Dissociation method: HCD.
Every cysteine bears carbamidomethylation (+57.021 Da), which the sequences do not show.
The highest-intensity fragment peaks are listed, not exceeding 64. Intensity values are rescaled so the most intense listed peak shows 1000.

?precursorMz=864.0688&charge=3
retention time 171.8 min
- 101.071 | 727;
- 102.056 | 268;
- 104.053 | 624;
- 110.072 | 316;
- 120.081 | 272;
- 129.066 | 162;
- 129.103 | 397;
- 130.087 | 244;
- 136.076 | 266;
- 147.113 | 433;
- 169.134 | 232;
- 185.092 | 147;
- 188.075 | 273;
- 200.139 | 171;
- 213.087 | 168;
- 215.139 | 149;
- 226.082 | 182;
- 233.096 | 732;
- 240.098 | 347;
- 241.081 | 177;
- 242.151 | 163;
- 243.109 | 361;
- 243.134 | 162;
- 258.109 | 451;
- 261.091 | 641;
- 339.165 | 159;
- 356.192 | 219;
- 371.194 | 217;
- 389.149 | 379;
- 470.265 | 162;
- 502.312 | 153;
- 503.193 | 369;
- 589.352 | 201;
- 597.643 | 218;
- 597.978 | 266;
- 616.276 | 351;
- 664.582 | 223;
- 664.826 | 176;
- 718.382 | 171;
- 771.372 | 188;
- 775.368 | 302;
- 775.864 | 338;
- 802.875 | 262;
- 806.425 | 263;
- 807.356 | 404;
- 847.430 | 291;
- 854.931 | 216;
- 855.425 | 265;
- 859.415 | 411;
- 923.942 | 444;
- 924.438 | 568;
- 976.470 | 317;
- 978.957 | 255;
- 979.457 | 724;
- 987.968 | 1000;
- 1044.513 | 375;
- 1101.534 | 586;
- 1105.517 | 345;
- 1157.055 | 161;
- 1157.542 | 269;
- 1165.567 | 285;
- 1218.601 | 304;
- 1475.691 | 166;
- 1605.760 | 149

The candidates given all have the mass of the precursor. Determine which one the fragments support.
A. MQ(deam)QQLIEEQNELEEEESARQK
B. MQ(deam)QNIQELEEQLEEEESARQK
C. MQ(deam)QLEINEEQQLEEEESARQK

B, that is, MQ(deam)QNIQELEEQLEEEESARQK.

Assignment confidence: confident, 99%
Marked peaks: 987.968 (y16++) | 233.096 (a2) | 101.071 (Q immonium) | 979.457 (y16-NH3++) | 261.091 (b2) | 104.053 (M immonium) | 1101.534 (y18++) | 924.438 (y15++ 13C) | 258.109 (Q(deam)Q internal) | 923.942 (y15++) | 147.113 (y1) | 859.415 (y14++) | 129.103 (y1-H2O) | 389.149 (b3) | 1044.513 (y17++) | 503.193 (b4) | 243.109 (QN internal) | 616.276 (b5) | 1105.517 (y9) | 976.470 (y8) | 1218.601 (y10) | 847.430 (y7) | 1165.567 (y19++) | 102.056 (E immonium) | 802.875 (y13++) | 978.957 (y16-H2O++) | 130.087 (y1-NH3) | 356.192 (QNI internal) | 371.194 (IQE internal) | 589.352 (y5) | 664.826 (y11-H2O++) | 718.382 (y6) | 1475.691 (y12) | 242.151 (IQ internal) | 243.134 (EL internal) | 1157.055 (y19-NH3++) | 502.312 (y4) | 215.139 (EL-CO internal)